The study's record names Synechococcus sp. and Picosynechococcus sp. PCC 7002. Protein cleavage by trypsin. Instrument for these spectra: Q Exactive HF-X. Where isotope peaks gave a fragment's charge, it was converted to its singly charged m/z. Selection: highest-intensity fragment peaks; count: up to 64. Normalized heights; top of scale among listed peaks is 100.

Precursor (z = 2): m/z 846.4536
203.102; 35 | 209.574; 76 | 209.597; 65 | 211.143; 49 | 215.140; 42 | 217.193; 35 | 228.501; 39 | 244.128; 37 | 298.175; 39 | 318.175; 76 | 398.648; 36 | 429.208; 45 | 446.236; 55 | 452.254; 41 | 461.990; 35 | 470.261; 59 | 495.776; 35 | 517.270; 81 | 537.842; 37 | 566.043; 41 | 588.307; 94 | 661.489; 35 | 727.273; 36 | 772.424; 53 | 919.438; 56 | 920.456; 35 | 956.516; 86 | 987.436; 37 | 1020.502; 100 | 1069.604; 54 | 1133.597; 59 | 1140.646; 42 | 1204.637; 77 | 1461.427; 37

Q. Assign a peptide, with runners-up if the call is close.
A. TTLTAAITM[Oxidation]ALAAQGGGK, 99%

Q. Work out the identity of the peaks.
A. {"203.10": "b2", "215.14": "internal-TL", "244.13": "y3-NH3", "298.18": "b3-H2O", "318.18": "y4", "429.21": "y5-NH3", "446.24": "y5", "470.26": "b5-H2O", "517.27": "y6", "588.31": "y7", "772.42": "y9", "956.52": "y11-CH4SO", "1020.50": "y11", "1133.60": "y12", "1204.64": "y13"}